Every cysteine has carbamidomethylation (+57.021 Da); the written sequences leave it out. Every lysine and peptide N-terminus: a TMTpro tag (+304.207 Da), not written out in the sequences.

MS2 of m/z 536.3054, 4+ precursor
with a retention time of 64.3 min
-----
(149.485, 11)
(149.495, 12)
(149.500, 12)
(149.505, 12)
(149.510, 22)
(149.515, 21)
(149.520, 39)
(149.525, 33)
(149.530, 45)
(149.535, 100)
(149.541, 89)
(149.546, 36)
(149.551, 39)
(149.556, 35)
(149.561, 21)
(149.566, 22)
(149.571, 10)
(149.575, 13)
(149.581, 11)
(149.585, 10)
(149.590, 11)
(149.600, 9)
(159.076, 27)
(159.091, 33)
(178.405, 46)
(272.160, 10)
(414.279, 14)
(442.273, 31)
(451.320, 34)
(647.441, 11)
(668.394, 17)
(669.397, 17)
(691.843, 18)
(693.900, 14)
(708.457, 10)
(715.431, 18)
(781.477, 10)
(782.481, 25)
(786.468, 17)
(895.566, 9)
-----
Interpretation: HWQEITFNLPVK and a sodium ion in place of a proton (+21.982 Da), position not fixed by the fragments
Reliability: 40%
Observed mass: 2141.192 Da
Ions assigned: immonium W at 159.091; a1+ at 414.279; b1+ at 442.273; y1+ at 451.320; y3+ at 647.441; b8++ at 691.843; y9++ at 693.900

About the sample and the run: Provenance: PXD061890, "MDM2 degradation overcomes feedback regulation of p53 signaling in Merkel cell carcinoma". The analysed material came from Homo sapiens. Digest: trypsin. The measurements used Orbitrap Fusion Lumos as the mass spectrometer and HCD for fragmentation.